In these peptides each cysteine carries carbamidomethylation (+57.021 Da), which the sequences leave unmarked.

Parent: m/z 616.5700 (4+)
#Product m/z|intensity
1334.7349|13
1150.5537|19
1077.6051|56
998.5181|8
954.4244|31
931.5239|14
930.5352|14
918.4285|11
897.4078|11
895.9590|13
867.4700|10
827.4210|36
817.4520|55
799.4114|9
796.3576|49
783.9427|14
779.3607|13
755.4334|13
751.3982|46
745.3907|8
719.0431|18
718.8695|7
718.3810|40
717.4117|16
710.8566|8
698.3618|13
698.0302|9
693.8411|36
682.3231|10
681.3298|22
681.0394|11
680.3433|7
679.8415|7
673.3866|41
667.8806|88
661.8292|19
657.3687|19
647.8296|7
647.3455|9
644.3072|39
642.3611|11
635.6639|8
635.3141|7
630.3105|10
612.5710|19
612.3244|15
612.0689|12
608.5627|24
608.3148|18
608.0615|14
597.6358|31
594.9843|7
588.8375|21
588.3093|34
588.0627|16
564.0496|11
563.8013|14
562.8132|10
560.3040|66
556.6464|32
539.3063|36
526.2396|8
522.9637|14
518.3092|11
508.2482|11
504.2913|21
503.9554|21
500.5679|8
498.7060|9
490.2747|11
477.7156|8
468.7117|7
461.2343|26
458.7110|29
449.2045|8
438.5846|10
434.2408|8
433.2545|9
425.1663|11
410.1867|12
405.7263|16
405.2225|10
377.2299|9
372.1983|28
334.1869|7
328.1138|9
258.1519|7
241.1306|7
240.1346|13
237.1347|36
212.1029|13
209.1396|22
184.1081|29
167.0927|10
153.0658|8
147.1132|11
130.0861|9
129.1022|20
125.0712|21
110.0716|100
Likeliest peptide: EKNPPDDTGPVHVPLGHIVANEK - high
Modifications: none; Calculated monoisotopic mass: 2462.2554 Da; Precursor error: -1.8 ppm; Bond coverage: 15 of 22; Protein: Fanconi anemia core complex-associated protein 24 (FAAP24, Q9BTP7); Position in protein: 2-24; Organism: Homo sapiens; Residues whose order the peaks leave open: E1-N3, P4-D6, P14-L15, A20-E22
Annotated peaks: 110.0716 is immonium H, 129.1022 is y1-H2O, 130.0861 is y1-NH3, 147.1132 is y1, 184.1081 is internal-NP-CO, 209.1396 is internal-VH-CO, 212.1029 is internal-NP, 237.1347 is internal-VH, 240.1346 is b2-H2O, 328.1138 is internal-PDD, 334.1869 is internal-PVH, 405.2225 is internal-PLGH, 405.7263 is y7^2, 425.1663 is internal-PPDD, 433.2545 is internal-PVHV, 434.2408 is y8^2, 438.5846 is y12^3, 449.2045 is b8^2, 461.2343 is y4, 468.7117 is b9-H2O^2, 477.7156 is b9^2, 503.9554 is y14^3, 504.2913 is y14^3 M+1, 518.3092 is internal-PLGHI, 522.9637 is y15^3, 526.2396 is b10^2, 539.3063 is y10^2, 556.6464 is y16^3, 560.3040 is y5, 588.8375 is y11^2, 594.9843 is y17^3, 597.6358 is b17^3, 612.0689 is p-H2O^4, 612.3244 is p-NH3^4, 612.5710 is p-NH3^4 M+1, 644.3072 is b12^2, 657.3687 is y12^2, 673.3866 is y6, 681.3298 is b6, 693.8411 is b13^2, 698.0302 is y20^3, 698.3618 is y20^3 M+1, 755.4334 is y14^2, 783.9427 is y15^2, 796.3576 is b7, 827.4210 is b16^2, 867.4700 is y8, 895.9590 is b17^2, 897.4078 is b8, 954.4244 is b9, 1077.6051 is y10, 1150.5537 is b11

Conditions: Sample source (organism): Homo sapiens. Digested with trypsin. These are HCD spectra.